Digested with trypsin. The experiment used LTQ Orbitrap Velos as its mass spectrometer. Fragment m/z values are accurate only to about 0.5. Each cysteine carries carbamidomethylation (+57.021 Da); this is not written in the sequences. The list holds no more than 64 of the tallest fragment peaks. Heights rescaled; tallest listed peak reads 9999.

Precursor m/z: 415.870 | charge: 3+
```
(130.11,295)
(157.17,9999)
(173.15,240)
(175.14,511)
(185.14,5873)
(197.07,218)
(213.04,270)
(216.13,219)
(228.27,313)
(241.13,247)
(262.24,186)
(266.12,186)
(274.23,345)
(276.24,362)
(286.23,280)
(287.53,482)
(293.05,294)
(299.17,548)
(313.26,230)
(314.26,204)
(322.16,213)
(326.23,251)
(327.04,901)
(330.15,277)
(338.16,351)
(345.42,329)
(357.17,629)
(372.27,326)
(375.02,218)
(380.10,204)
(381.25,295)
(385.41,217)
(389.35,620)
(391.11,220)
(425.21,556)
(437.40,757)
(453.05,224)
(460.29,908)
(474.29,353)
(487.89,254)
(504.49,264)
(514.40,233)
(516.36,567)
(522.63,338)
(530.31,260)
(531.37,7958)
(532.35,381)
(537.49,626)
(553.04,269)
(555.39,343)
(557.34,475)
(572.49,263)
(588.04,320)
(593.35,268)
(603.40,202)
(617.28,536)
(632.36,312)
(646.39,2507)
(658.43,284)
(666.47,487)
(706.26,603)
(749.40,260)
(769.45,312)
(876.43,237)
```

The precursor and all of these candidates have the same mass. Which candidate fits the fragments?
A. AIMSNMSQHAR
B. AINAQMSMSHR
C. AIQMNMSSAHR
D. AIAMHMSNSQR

B
b and y ions matched to peaks: 5 for A, 11 for B, 6 for C and 6 for D.

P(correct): 99%
Fragment ions:
157.17  a2 or y1-H2O
175.14  y1
185.14  b2
299.17  b3
530.31  y4
531.37  y9^2
617.28  y5
876.43  y7